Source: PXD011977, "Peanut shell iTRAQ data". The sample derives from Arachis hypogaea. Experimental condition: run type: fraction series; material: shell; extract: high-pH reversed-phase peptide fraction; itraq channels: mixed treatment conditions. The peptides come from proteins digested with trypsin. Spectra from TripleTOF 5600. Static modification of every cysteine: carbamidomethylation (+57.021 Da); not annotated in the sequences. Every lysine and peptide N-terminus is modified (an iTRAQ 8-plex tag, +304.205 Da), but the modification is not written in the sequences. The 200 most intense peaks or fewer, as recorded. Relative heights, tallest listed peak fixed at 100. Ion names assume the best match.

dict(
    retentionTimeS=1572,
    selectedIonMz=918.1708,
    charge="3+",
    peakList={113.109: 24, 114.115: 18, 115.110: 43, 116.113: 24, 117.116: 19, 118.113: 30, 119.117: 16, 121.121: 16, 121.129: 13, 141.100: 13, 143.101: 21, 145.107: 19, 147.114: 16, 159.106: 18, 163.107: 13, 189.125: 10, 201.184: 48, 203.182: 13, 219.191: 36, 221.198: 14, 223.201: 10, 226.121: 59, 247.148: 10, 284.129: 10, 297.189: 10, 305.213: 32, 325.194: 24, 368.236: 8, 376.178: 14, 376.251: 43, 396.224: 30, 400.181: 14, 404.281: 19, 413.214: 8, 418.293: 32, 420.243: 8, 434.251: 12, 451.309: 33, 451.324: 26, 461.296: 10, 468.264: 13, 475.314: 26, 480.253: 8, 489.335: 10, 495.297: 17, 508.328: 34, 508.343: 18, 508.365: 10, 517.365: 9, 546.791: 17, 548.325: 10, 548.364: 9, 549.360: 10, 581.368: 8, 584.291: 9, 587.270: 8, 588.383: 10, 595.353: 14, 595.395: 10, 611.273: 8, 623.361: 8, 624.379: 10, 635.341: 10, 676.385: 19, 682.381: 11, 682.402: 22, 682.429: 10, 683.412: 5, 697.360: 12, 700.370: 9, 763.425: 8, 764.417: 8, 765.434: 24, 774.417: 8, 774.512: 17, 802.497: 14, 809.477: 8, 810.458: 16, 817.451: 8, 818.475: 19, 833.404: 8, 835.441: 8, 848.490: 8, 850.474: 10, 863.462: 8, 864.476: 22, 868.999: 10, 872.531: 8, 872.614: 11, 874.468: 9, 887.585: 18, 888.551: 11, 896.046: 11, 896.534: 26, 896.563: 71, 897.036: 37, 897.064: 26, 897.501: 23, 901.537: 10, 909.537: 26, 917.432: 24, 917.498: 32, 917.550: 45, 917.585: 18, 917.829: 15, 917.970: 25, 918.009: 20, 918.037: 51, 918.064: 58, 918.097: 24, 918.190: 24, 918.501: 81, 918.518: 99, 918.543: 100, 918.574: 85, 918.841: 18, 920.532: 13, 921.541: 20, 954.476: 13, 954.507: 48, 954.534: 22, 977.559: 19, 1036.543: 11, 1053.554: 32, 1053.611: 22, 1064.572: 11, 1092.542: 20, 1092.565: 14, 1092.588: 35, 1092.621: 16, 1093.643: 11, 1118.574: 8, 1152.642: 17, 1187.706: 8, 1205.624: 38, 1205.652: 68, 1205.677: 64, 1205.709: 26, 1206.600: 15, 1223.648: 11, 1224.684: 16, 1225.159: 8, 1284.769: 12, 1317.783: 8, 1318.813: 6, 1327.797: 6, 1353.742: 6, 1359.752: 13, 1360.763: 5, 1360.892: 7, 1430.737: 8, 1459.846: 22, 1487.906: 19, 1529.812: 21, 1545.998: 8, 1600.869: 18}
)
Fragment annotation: y1+ +K 451.324, y2+ +G 508.343, y4+ +SS 682.402, y5+ +Q 810.458, y6+ +S 897.501, y7+ +G 954.507, y9+ +VV 1152.642, b1+ +V 404.281, b2+ +G 461.296, b3+ +S 548.325, b4+ +Q 676.385, b5+ +S 763.425, b6+ +T 864.476, b7+ +I 977.559, b8+ +D 1092.588, b9+ +L 1205.677, b13+ 1600.869, y8-NH3+ 1036.543, y13-H2O++ 765.434, internal PQVA 396.224, cleaved tag 305.213, reporter ion 113.109, reporter ion 114.115, reporter ion 115.110, reporter ion 116.113, reporter ion 117.116, reporter ion 118.113, reporter ion 119.117, reporter ion 121.121
Proposed sequence: VGSQSTIDLPQVAVVGSQSSGK [high, 99%]
Chemical formula: C104[13C]14H202N32[15N]2O40
Calculated mass: 2751.5228 Da
Intensity explained: 22%
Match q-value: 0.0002
Order not fixed by the main ion series: P10-A13